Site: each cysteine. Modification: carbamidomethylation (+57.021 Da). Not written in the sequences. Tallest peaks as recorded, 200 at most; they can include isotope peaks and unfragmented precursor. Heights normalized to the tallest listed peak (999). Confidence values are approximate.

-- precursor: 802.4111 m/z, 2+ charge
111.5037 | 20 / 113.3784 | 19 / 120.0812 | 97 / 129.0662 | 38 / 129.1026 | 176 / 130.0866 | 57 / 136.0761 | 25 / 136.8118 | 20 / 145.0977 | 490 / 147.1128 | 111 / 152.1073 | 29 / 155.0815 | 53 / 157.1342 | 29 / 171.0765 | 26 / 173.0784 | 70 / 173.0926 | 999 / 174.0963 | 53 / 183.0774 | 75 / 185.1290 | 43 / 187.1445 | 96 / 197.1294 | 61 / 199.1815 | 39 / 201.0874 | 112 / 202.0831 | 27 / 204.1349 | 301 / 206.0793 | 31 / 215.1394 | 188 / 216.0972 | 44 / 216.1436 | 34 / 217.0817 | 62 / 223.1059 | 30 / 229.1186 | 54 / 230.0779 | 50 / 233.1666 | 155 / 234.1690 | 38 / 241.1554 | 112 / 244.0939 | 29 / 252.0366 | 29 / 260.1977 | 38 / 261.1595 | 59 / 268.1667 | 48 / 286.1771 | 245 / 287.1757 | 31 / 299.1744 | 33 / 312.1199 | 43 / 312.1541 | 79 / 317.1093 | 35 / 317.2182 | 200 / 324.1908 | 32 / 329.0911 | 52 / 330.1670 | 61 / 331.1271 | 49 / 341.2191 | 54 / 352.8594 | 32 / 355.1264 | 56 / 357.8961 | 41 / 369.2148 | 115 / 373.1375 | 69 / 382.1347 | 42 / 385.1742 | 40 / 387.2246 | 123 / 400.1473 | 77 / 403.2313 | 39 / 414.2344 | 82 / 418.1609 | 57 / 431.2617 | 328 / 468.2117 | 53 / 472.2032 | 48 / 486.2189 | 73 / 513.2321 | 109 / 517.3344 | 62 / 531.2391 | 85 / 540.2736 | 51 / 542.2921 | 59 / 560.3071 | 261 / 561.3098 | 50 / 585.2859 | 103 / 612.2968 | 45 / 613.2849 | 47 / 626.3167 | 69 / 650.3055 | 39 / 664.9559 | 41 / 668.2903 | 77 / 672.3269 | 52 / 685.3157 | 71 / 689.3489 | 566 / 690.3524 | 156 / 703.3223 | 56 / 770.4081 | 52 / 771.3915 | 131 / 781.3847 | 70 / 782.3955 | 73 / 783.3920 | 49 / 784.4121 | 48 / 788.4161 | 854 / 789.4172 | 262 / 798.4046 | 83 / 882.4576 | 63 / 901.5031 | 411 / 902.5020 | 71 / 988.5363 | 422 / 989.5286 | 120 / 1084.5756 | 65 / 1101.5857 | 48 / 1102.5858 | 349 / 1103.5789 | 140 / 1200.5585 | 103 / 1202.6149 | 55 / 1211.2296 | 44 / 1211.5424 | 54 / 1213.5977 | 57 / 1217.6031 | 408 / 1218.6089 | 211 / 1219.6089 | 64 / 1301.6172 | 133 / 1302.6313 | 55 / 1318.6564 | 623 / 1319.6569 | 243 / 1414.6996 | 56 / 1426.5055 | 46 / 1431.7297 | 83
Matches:
1. TALTDNSIVEENLGK | almost certain
Chemical formula: C67H114N18O27 | Error: -1.5 ppm | Backbone bonds with an ion: 13 of 14 | Protein match: 60S ribosomal protein L7 (FUG_LOCUS477604, A0A4E9EIP7) | Species: Gibberella zeae | Observed mass: 1602.808 Da
Annotated peaks:
mz,ion
129.1026,y1-H2O
130.0866,y1-NH3
145.0977,a2
147.1128,y1
155.0815,b2-H2O
157.1342,int(AL-CO)
173.0926,b2
174.0963,b2 isotope
185.1290,int(AL)
187.1445,int(LT-CO)
197.1294,int(LT-H2O)
202.0831,int(NS)
204.1349,y2
215.1394,int(LT)
216.0972,int(EN-CO)
216.1436,int(LT) isotope
217.0817,int(TD)
229.1186,int(VE)
230.0779,int(DN)
244.0939,int(EN)
268.1667,b3-H2O
286.1771,b3
312.1541,int(LTD-H2O)
317.1093,int(DNS)
317.2182,y3
330.1670,int(LTD)
331.1271,int(TDN)
355.1264,int(EEN-H2O)
369.2148,b4-H2O
373.1375,int(EEN)
387.2246,b4
414.2344,y4-NH3
418.1609,int(TDNS)
431.2617,y4
472.2032,int(VEEN)
486.2189,int(EENL)
542.2921,y5-H2O
560.3071,y5
561.3098,y5 isotope
672.3269,y6-NH3
685.3157,b7-H2O
689.3489,y6
690.3524,y6 isotope
703.3223,b7
770.4081,y7-H2O
771.3915,y7-NH3
788.4161,y7
789.4172,y7 isotope
798.4046,b8-H2O
901.5031,y8
902.5020,y8 isotope
988.5363,y9
1084.5756,y10-H2O
1102.5858,y10
1217.6031,y11
1218.6089,y11 isotope
1219.6089,y11 2nd isotope
1301.6172,y12-NH3
1302.6313,y12-NH3 isotope
1318.6564,y12
1319.6569,y12 isotope
1414.6996,y13-NH3
1431.7297,y13

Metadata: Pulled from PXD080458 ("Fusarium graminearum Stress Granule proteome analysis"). Species of origin: Fusarium graminearum. Sample conditions: extract: stress granule-enriched fraction. Digestion enzyme: trypsin. Data were collected on Q Exactive.